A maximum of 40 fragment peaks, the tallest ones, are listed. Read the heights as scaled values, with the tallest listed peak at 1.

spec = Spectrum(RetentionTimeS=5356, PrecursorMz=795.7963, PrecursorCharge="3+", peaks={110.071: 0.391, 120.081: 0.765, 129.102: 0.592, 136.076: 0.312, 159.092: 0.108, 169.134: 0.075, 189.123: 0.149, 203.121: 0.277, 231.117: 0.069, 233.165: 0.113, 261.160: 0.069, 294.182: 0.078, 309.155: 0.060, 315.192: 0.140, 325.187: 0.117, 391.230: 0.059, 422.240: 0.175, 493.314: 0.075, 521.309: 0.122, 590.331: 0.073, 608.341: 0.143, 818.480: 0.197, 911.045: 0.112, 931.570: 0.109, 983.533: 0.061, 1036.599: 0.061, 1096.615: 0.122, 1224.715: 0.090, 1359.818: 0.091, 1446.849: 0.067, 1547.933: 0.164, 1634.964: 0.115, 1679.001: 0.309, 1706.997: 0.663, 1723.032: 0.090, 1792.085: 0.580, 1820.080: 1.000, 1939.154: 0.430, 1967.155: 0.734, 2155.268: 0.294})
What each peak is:
- Imm-F, 120.081
- Imm-Y, 136.076
- y20, 2155.268
- a2, 203.121
- internal PPVQ, 422.240
- y14, 1547.933
- y2, 189.123
- internal PPVQVS, 608.341
- internal PPVQV, 521.309
- y10, 1096.615
- internal PVQ, 325.187
- y15, 1634.964
- y11, 1224.715
- internal VPP, 294.182
- b2, 231.117
- y9, 983.533
Putative peptide: MVPPVQVSPLIKLGRYSALFLG
Reliability: fairly high
Modified residues: none; Precursor error: +0.7 ppm; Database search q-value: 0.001; From protein: ATP synthase F(0) complex subunit e, mitochondrial (ATP5ME, P56385); Location: 1-22; Taxon: Homo sapiens; Precursor neutral mass: 2384.367 Da; Order taken from the database: M1-V2, P3-V7, P9-I11, G14-F20, L21-G22

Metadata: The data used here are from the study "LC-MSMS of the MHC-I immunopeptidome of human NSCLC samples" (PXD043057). Organism of origin: Homo sapiens. The analysis was done without digesting the sample with a protease. Note that the instrument was orbitrap.